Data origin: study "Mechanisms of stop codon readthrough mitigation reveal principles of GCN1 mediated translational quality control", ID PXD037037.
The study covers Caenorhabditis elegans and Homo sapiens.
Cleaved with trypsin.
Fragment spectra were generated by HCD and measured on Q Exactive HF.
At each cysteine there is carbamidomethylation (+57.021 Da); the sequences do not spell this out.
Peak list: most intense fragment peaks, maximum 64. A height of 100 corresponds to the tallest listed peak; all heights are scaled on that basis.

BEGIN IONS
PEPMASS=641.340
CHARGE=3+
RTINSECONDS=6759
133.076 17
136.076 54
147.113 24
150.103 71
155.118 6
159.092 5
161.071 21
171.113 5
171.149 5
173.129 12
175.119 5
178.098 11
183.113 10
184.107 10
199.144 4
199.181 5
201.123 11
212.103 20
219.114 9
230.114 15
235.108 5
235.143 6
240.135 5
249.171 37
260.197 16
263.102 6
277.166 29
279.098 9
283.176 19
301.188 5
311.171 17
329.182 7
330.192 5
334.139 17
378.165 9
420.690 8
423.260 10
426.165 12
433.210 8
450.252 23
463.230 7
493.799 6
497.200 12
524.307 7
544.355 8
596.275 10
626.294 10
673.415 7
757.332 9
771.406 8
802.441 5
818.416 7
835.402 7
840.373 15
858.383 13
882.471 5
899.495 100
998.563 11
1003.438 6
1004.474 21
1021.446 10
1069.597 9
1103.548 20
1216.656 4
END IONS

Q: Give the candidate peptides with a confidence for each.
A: AGTVVYDFAVPEEQRLK 99%

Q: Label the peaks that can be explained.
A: 136.076 is imm(Y) | 147.113 is y1+ | 212.103 is b3-H2O+ | 230.114 is b3+ | 260.197 is y2+ | 301.188 is a4+ | 311.171 is b4-H2O+ | 329.182 is b4+ | 334.139 is DFA internal | 378.165 is VYD internal | 426.165 is YDF internal | 433.210 is DFAV internal | 450.252 is y7++ | 497.200 is YDFA internal | 544.355 is y4+ | 802.441 is y6+ | 835.402 is b8-H2O+ | 882.471 is y7-NH3+ | 899.495 is y7+ | 998.563 is y8+ | 1069.597 is y9+

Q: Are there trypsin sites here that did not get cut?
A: The enzyme failed to cut after R15, giving a count of 1.

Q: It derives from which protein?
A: LiPid Depleted (lpd-9, Q22641, Caenorhabditis elegans), residues 99 to 115.